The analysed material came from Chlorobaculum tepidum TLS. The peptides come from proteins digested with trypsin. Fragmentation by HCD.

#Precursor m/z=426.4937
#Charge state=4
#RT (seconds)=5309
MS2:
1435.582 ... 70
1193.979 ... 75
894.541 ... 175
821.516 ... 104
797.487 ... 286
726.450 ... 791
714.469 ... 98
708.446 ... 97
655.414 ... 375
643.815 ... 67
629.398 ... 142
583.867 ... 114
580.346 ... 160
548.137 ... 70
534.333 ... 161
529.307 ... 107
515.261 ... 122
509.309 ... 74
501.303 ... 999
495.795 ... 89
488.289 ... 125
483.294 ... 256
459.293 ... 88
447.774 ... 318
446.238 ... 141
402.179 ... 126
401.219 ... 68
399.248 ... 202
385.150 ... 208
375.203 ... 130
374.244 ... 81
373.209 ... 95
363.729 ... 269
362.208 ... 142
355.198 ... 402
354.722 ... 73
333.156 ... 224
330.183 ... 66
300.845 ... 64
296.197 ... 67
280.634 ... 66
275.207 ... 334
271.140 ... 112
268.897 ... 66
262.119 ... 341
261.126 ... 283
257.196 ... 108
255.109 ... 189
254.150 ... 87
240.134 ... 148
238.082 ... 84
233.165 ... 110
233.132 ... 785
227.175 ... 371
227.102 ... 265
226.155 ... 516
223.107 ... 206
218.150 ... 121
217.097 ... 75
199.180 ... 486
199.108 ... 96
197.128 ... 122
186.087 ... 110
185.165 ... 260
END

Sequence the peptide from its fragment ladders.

A neutral mass of 1701.946 Da follows from the precursor at m/z 426.4937 with charge 4+.

Stepping through the y ions from the C-terminus, beginning from water plus a proton (19.018):
y2 275.207: +256.189 = a gap consistent with K + K
y4 501.303: +226.096 = possibly E + P (order not shown)
y5 629.398: +128.095 = K
y6 726.450: +97.052 = P
y7 797.487: +71.037 = A
y8 894.541: +97.054 = P
MH+ exceeds the last y ion by 808.41, corresponding to a gap (residues unknown)

b series (read from the N-terminus; start 1.007, a proton):
b2 227.175: +226.168 = a gap consistent with L/I + L/I
b3 374.244: +147.069 = F
b4 488.289: +114.045 = N

Joining the ladders at b 488.289 and y 894.541: 321.13 = a gap (residues unknown)

From these steps alone: [gap 226.168]FN[gap 321.13]PAPK[gap 226.096][gap 256.189].

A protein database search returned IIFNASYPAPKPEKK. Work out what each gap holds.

226.168 = II (calculated 226.168)
321.13 = ASY (calculated 321.132)
226.096 = PE (calculated 226.095)
256.189 = KK (calculated 256.190)
The peptide's calculated mass is 1701.945 Da.

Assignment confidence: 99%
Fragment annotation: 275.207 = y2 +KK; 501.303 = y4 +PE; 629.398 = y5 +K; 726.450 = y6 +P; 363.729 = y6²⁺; 797.487 = y7 +A; 399.248 = y7²⁺; 894.541 = y8 +P; 447.774 = y8²⁺; 529.307 = y9²⁺ +Y; 227.175 = b2 +II; 374.244 = b3 +F; 488.289 = b4 +N; 257.196 = y2-H2O; 483.294 = y4-H2O; 708.446 = y6-H2O; 354.722 = y6-H2O²⁺; 199.180 = a2; 186.087 = internal-NA; 199.108 = internal-PE-CO; 226.155 = internal-PK; 227.102 = internal-PE; 261.126 = internal-YP; 262.119 = internal-FN; 333.156 = internal-FNA; 355.198 = internal-KPE; 375.203 = internal-IFN; 446.238 = internal-IFNA; 580.346 = internal-PKPEK